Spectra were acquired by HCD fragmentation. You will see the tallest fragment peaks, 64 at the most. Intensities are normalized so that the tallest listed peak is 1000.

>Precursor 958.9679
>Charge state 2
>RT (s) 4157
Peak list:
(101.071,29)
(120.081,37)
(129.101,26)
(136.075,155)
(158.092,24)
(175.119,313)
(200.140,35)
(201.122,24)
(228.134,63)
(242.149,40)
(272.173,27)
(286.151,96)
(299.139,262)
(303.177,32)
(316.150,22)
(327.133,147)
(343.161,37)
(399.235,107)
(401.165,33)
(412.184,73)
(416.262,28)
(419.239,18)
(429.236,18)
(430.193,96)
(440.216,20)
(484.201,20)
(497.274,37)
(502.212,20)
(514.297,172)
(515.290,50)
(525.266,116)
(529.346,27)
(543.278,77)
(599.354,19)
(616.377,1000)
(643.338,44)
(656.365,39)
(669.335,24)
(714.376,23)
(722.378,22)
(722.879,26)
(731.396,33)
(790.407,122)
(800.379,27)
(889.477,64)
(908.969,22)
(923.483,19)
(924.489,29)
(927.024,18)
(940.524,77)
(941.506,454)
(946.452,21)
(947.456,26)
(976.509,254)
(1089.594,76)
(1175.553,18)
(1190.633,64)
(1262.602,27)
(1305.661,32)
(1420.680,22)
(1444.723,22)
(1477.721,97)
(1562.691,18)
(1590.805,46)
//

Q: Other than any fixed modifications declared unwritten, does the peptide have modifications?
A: No, there is none to report.

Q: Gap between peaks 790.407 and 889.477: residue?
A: The observed gap, 99.070, agrees with the residue mass of valine (V), 99.068.

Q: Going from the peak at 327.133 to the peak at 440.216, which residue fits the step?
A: Subtraction gives 113.083, which matches the residue mass of leucine or isoleucine (L/I) (113.084).

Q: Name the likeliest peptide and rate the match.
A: {"YYLGDDTISVFEPIER": 0.99}

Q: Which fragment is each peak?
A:
  175.12 y(1)+
  514.30 y(4)+
  643.34 y(5)+
  790.41 y(6)+
  889.48 y(7)+
  976.51 y(8)+
  1089.59 y(9)+
  1190.63 y(10)+
  1305.66 y(11)+
  1420.68 y(12)+
  1477.72 y(13)+
  1590.81 y(14)+
  327.13 b(2)+
  440.22 b(3)+
  158.09 y(1)-NH3+
  286.15 y(2)-H2O+
  399.24 y(3)-H2O+
  497.27 y(4)-NH3+
  299.14 a(2)+
  201.12 internal-IS
  401.17 internal-LGDD
  120.08 imm(F)
  136.08 imm(Y)

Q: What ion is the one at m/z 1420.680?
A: The annotation at m/z 1420.680 is y(12)+, which stands for the last 12 residues (DDTISVFEPIER), charge 1+.

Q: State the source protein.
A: EF-hand domain-containing family member C2 (EFHC2, Q5JST6), residues 457 to 472.

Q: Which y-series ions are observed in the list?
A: y1, y4, y5, y6, y7, y8, y9, y10, y11, y12, y13 and y14.

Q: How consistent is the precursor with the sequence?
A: The mass error is +0.5 ppm, as the calculated m/z is 958.9675.